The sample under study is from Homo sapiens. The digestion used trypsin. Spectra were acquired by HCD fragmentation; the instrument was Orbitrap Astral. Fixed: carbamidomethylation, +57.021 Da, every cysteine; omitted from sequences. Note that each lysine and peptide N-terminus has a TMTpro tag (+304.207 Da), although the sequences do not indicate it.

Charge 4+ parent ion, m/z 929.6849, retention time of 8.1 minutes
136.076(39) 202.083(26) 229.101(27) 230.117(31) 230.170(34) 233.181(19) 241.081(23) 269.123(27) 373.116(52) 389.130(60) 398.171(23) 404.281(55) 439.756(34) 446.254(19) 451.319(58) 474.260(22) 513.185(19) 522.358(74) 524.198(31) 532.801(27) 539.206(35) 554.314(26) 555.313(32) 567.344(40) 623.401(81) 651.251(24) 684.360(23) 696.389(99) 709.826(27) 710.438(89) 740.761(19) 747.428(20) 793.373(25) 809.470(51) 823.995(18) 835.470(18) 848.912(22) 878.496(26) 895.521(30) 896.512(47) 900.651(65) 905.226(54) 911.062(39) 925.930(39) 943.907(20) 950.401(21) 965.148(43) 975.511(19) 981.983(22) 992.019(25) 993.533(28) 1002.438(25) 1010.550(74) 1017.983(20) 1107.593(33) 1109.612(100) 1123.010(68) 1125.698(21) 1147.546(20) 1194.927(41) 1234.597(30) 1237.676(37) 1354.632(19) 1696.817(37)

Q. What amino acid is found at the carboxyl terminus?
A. Lysine, K.

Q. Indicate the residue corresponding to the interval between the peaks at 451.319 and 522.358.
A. A residue mass of 71.037, that of alanine (A), matches the observed gap of 71.039.

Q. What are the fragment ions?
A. y1 at 451.319, y2 at 522.358, y3 at 623.401, y4 at 710.438, y6 at 895.521, y8 at 1107.593, b1 at 404.281, b2 at 567.344, b3 at 696.389, b4 at 809.470, b5 at 896.512, b6 at 1010.550, b7 at 1109.612, b8 at 1237.676, b12 at 1696.817, y6-NH3(2+) at 439.756, b5-H2O at 878.496, b6-NH3 at 993.533, SN internal at 202.083, PM internal at 229.101, CPD internal at 373.116, PMC internal at 389.130, imm(Y) at 136.076

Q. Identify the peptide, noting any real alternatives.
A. VYELSNVQEDSQPMCYSNCPDGQSTAK
Probability correct: 99%

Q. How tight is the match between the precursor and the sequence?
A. Taking 929.6847 as the calculated m/z, the error equals +0.2 ppm.

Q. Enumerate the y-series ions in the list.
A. y1, y2, y3, y4, y6 and y8.

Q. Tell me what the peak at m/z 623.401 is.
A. Peak m/z 623.401 -> y3: the last 3 residues (TAK), charge 1+.

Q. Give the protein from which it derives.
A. Intercellular adhesion molecule 1 (ICAM1, P05362), residues 78 to 104.